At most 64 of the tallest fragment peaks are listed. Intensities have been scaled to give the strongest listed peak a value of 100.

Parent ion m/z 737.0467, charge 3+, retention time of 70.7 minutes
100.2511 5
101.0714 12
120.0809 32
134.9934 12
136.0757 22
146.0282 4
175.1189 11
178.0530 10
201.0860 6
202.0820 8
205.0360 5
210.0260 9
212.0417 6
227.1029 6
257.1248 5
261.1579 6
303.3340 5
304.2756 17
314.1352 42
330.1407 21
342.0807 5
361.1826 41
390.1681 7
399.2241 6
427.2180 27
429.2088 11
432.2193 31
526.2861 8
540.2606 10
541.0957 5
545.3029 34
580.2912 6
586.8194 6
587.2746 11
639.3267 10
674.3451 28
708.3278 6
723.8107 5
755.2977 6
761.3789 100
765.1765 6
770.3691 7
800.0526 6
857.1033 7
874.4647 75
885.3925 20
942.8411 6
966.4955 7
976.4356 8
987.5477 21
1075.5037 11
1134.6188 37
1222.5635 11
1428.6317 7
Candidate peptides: {"SNQVSAPEYVFLISELAGER": 0.99}
Formula: C98H153N25O33
Theoretical neutral mass: 2208.1063 Da
Error: +5.4 ppm
Explained intensity: 65%
Protein's organism: Homo sapiens
Stretches of unproven order: S1-N2, S5-A6, P7-Y9, G18-E19
Peaks accounted for: 175.1189 y1 | 361.1826 y3 | 432.2193 y4 | 545.3029 y5 | 674.3451 y6 | 761.3789 y7 | 874.4647 y8 | 987.5477 y9 | 1134.6188 y10 | 202.0820 b2 | 330.1407 b3 | 429.2088 b4 | 587.2746 b6 | 976.4356 b9 | 1075.5037 b10 | 1222.5635 b11 | 227.1029 PE internal | 261.1579 FL internal | 390.1681 PEY internal | 101.0714 imm Q | 120.0809 imm F | 136.0757 imm Y

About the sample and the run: The sample comes from Homo sapiens. Sample conditions: strain: U2OS; material: cells; method: Q Exactive HF; fraction: F4. The digest was prepared with trypsin. Fragment ions were generated by HCD.